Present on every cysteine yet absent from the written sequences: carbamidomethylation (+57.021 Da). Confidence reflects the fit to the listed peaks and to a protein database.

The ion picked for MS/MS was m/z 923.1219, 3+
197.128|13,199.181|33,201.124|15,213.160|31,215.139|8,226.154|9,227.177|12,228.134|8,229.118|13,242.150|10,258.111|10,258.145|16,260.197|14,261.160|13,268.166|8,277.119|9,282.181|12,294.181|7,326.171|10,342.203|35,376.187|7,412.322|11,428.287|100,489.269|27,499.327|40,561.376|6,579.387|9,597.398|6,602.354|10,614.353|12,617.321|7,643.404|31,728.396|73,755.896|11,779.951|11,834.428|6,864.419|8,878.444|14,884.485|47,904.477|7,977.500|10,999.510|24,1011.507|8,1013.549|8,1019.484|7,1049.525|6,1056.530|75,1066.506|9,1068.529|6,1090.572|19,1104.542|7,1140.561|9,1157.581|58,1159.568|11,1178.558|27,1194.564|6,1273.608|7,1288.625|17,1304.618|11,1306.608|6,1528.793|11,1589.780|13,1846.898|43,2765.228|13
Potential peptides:
  IVEFLQGYDEITAMTGDGVNDAPALK (0.60)
  IVEFLQGFDEITAM[Oxidation]TGDGVNDAPALK (0.30)
The evidence is split between these peptides.
Precursor neutral mass: 2766.344 Da
Assigned peaks, assuming the first: int. IT-H2O (197.128), int. VE-CO (201.124), b2+ (213.160), int. IT (215.139), int. VE (229.118), int. LQ (242.150), y2+ (260.197), int. FL (261.160), int. EF (277.119), int. PAL (282.181), b3+ (342.203), int. VEF (376.187), y4+ (428.287), b4+ (489.269), y5+ (499.327), b5+ (602.354), y6+ (614.353), y7+ (728.396), y9+ (884.485), y10+ (999.510), y20++ (1019.484), y11+ (1056.530), y12-NH3+ (1140.561), y12+ (1157.581), b10+ (1194.564), y13+ (1288.625)

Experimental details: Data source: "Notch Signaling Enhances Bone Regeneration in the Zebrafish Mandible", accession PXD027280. The sample was prepared from Danio rerio. Conditions of this sample: material: regenerating mandible tissue. Enzyme: trypsin. The spectra were recorded on Q Exactive HF. Note that fragments of known charge are reported as if singly charged.